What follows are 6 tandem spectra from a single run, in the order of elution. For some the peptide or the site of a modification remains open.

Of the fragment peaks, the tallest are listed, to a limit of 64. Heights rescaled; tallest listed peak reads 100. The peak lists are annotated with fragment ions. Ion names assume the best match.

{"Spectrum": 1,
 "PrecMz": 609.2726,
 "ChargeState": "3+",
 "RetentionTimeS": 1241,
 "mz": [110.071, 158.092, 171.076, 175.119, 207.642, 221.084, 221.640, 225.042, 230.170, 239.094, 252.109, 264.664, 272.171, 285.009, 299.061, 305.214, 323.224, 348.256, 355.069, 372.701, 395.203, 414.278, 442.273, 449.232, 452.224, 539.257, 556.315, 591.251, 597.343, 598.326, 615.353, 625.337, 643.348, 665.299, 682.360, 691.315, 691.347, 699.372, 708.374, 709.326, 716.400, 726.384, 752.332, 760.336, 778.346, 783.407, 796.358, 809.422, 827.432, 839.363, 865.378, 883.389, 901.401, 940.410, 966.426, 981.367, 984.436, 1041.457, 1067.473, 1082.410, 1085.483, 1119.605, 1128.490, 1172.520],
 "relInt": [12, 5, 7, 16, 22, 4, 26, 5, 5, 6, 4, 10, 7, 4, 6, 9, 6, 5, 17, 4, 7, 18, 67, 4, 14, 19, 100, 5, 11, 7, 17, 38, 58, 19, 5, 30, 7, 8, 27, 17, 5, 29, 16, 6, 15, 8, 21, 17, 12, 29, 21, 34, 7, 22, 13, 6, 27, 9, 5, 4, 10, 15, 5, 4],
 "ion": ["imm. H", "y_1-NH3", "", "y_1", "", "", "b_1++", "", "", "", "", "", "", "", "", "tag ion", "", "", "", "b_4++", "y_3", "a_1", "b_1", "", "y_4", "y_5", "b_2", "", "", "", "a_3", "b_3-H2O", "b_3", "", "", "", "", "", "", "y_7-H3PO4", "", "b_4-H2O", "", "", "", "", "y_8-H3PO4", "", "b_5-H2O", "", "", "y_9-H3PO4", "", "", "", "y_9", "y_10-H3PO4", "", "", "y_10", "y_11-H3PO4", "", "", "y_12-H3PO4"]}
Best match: (+304.21)-HNSTTSSTS(+79.97)SGGYR
Conf.: 70%
Competing matches: (+304.21)-HNSTTSST(+79.97)SSGGYR - 25%
Neutral mass: 1824.796 Da

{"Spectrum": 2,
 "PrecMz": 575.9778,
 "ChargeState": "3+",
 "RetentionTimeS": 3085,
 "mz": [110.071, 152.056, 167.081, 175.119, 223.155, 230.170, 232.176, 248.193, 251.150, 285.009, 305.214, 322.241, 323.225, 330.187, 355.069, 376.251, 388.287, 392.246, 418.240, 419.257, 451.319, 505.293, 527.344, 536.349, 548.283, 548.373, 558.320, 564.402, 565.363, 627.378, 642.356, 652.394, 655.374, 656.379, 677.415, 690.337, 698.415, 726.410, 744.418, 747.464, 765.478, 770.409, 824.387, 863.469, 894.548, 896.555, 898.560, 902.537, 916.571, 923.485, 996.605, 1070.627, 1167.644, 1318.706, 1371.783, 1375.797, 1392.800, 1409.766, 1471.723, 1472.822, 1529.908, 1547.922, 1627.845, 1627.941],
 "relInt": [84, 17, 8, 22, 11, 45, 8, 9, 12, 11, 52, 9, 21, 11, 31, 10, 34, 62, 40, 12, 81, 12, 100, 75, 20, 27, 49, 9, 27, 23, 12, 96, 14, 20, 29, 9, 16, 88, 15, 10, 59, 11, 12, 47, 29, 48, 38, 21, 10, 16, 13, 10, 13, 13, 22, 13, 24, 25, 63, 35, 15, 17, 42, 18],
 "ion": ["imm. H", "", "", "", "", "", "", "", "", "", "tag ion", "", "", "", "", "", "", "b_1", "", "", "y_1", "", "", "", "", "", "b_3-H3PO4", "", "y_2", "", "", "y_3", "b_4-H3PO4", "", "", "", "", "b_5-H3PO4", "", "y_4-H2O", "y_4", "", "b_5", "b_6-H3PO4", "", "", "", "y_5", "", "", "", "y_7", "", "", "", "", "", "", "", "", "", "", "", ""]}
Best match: (+304.21)-SPS(+79.97)PAHLSNK(+304.21)
Conf.: 99%
Competing matches: none close
Precursor mass error: +0.5 ppm
Intensity explained: 38%
Backbone bonds with an ion: 7 of 9
From protein: Transcription factor 7-like 1 (Tcf7l1, Q9Z1J1)
Protein's organism: Mus musculus
Neutral mass: 1724.912 Da
Order taken from the database: P2-S3, P4-A5

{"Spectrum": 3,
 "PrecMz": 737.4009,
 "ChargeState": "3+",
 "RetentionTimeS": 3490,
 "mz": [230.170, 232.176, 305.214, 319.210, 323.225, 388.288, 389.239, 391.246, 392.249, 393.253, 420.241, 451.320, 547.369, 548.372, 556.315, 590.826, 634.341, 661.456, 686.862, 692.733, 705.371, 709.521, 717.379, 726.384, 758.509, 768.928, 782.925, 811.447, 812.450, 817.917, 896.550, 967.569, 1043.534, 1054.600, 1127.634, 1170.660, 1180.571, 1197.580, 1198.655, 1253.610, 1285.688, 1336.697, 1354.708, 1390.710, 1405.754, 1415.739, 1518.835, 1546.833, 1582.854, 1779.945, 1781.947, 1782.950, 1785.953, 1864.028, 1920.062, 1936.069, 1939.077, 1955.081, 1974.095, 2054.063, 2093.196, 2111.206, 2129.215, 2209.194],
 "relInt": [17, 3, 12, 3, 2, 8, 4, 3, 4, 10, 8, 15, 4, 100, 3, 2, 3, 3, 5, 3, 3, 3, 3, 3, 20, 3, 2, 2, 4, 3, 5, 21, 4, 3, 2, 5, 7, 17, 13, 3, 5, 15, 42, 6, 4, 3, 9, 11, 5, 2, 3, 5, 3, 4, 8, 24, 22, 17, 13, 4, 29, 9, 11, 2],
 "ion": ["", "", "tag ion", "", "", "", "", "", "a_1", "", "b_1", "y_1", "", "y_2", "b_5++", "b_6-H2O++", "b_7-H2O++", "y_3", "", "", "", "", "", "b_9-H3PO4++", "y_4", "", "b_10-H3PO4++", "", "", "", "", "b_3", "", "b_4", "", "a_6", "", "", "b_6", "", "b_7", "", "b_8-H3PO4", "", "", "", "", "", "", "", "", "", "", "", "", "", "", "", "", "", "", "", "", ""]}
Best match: (+304.21)-DK(+304.21)DSGSSS(+79.97)PLPK(+304.21)
Conf.: 80%
Competing matches: (+304.21)-DK(+304.21)DSGS(+79.97)SSPLPK(+304.21) - 10%; (+304.21)-DK(+304.21)DSGSS(+79.97)SPLPK(+304.21) - 10%
From protein: Glucocorticoid-induced transcript 1 protein (Glcci1, Q8K3I9)
Protein's organism: Mus musculus
Neutral mass: 2209.181 Da

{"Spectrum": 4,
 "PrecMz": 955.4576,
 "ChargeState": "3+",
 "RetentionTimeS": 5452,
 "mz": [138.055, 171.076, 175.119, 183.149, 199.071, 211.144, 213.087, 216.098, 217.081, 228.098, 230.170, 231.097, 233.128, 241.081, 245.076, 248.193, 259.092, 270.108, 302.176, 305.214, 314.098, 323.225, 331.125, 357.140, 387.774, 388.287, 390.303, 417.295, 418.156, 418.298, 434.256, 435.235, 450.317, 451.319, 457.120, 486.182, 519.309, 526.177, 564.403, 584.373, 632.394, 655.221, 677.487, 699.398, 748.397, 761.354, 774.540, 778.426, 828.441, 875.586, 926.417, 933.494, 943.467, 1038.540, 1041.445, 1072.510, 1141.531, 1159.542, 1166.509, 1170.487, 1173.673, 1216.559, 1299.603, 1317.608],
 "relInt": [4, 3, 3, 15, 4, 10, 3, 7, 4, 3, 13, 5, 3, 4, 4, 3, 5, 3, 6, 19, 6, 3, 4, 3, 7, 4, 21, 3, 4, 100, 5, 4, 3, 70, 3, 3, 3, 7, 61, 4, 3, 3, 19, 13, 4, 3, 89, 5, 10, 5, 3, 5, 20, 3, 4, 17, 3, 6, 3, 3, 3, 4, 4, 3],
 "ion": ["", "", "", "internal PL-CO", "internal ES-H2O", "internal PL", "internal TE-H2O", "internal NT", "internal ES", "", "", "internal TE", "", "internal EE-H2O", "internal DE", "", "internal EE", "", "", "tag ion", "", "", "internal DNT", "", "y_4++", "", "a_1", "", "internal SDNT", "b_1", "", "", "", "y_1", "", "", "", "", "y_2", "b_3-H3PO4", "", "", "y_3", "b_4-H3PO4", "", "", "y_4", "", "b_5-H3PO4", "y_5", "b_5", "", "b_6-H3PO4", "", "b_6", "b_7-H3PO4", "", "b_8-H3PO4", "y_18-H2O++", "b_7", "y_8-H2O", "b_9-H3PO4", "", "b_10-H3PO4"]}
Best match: (+304.21)-LPS(+79.97)DEDESGTEESDNTPLLK(+304.21)
Conf.: 99%
Competing matches: none close
Precursor mass error: +0.0 ppm
Intensity explained: 82%
Backbone bonds with an ion: 9 of 19
Neutral mass: 2863.351 Da
Order taken from the database: P2-E5, S8-N15

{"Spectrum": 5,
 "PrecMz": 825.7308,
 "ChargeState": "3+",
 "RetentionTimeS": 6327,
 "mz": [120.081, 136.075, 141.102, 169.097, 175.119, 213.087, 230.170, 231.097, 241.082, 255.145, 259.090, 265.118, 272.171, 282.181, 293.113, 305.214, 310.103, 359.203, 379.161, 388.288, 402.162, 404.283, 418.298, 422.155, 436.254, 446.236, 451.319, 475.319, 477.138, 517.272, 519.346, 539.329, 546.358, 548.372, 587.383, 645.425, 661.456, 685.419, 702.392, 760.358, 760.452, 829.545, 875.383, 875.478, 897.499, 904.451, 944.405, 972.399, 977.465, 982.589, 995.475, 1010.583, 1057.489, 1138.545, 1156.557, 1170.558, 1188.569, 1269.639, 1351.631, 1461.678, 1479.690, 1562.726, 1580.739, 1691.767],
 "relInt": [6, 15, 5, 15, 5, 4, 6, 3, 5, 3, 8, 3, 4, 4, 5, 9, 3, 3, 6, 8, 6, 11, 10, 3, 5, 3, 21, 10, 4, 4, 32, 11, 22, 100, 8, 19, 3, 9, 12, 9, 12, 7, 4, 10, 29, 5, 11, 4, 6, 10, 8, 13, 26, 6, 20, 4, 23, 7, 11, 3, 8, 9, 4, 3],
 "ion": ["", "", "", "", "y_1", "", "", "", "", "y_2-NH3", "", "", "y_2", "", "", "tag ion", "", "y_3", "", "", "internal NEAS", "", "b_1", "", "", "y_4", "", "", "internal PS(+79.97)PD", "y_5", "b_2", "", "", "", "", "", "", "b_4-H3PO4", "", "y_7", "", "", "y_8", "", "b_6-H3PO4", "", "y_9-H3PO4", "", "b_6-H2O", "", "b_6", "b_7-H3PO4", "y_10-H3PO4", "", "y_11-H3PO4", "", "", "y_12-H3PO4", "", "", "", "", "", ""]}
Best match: (+304.21)-LTPS(+79.97)PDIIVLS(+79.97)DNEASSPR
Conf.: 98%
Competing matches: none close
Precursor mass error: +1.5 ppm
Intensity explained: 34%
Backbone bonds with an ion: 10 of 18
From protein: Transcriptional repressor p66-beta (Gatad2b, Q8VHR5)
Protein's organism: Mus musculus
Neutral mass: 2474.171 Da
Order taken from the database: P3-D6, I7-S11, N13-E14

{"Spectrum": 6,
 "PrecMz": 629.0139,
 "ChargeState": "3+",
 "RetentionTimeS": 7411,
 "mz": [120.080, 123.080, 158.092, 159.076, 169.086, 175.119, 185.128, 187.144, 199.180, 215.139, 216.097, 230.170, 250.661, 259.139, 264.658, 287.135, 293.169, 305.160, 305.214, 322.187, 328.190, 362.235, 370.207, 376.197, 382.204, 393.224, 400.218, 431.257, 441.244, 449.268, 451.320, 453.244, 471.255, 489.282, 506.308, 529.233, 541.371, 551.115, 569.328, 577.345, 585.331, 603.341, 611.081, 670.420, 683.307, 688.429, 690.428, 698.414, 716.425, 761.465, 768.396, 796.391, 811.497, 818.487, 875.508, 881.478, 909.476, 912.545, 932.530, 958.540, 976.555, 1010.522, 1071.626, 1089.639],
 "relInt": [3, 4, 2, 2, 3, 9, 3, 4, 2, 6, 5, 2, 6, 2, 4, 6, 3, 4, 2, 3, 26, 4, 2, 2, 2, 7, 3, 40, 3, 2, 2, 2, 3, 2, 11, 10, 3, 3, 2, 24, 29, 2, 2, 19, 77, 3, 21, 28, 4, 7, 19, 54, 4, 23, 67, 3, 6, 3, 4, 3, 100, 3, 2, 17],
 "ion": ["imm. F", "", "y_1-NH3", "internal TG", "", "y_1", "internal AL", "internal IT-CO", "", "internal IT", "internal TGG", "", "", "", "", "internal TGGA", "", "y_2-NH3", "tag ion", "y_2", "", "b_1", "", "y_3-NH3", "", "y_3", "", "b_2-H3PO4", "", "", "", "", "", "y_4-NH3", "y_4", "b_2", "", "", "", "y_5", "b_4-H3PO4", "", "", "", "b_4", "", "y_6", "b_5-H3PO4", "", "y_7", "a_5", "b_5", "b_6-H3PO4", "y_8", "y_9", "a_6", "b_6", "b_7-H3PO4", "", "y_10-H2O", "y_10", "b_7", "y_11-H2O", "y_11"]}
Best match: (+304.21)-GS(+79.97)PGLITGGALALAFR
Conf.: 99%
Competing matches: none close
Precursor mass error: +0.2 ppm
Intensity explained: 84%
Backbone bonds with an ion: 14 of 15
From protein: Inositol 1,4,5-trisphosphate receptor-interacting protein-like 2 (Itpripl2, Q3UV16)
Protein's organism: Mus musculus
Neutral mass: 1884.020 Da
Order taken from the database: P3-G4

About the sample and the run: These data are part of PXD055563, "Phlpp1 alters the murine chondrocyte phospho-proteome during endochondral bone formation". The sample comes from Mus musculus. Sample details: material: chondrocytes; extract: phosphopeptide enriched (Fe-NTA); fraction: 11. The protease used was trypsin. Tandem mass spectra were obtained on Orbitrap Fusion Lumos.